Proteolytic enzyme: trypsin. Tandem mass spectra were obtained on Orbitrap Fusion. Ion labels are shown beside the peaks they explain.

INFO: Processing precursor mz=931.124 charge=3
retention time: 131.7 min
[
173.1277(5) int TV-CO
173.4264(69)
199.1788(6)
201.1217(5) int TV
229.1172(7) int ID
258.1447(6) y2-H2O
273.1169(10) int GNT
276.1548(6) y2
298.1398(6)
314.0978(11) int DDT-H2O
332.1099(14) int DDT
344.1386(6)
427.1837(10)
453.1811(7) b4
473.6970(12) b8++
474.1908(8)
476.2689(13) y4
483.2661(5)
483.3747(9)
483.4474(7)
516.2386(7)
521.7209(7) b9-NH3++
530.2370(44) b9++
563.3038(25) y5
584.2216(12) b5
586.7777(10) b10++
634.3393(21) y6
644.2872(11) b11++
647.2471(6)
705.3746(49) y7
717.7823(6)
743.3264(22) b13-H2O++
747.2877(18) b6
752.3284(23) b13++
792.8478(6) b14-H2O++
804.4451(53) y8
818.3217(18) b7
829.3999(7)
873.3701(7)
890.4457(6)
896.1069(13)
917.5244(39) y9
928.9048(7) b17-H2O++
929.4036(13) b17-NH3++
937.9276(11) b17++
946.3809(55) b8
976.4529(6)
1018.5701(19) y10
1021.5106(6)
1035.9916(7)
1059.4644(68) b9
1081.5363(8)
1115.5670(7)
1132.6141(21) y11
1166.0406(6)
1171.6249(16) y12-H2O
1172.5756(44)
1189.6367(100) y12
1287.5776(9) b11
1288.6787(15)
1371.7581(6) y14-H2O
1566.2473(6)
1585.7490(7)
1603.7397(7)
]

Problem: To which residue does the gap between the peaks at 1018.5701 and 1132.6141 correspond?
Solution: A residue mass of 114.0429, that of asparagine (N), matches the observed gap of 114.0440.

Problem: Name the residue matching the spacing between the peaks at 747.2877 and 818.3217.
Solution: Peak-to-peak difference 71.0340; matches alanine (A), residue mass 71.0371.

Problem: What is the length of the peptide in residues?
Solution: It has 26 residues.

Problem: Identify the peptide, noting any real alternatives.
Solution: SNNHMYAQIIDDTVGNTLVAASTVEK 0.99

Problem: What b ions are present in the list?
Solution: b4, b5, b6, b7, b8, b9, b10, b11, b13 and b17.

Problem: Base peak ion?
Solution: Peak m/z 1189.6367 -> y12: the last 12 residues (GNTLVAASTVEK), charge 1+.

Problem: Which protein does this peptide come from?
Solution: Large ribosomal subunit protein uL18 (rplR, A0A3E2V8X1, Enterocloster citroniae), residues 36 to 61; the same sequence is also encoded elsewhere (other genes: 1).